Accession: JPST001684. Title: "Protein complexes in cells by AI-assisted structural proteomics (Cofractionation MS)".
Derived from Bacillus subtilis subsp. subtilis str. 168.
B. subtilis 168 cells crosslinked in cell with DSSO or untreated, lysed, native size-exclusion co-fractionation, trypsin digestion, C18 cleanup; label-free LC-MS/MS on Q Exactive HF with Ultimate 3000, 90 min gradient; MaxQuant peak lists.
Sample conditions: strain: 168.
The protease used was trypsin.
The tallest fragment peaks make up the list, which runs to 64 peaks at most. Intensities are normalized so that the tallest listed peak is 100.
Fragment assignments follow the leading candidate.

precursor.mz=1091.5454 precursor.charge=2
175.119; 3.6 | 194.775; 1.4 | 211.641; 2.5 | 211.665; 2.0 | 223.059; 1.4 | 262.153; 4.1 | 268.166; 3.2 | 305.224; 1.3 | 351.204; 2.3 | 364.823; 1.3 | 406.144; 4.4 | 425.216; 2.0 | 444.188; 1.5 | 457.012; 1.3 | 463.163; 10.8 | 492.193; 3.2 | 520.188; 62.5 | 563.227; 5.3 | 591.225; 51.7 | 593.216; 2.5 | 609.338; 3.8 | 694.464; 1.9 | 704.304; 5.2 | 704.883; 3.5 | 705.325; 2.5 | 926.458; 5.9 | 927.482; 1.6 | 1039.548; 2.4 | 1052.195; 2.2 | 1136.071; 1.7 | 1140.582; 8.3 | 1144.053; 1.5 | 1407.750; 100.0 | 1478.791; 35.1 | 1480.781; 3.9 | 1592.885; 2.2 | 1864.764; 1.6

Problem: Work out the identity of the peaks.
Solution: 175.119 is y1, 262.153 is y2, 425.216 is y3, 609.338 is y5, 926.458 is y8, 1039.548 is y9, 1140.582 is y10, 1407.750 is y13, 1478.791 is y14, 406.144 is b3, 463.163 is b4, 520.188 is b5, 591.225 is b6, 704.304 is b7, 492.193 is a5, 563.227 is a6, 268.166 is PGI internal

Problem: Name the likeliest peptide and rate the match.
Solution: (pyro)-QYMGGAIAPGITISTEALYSR
Estimated probability: 0.99
Other candidates: none close

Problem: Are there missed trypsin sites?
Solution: No missed cleavages.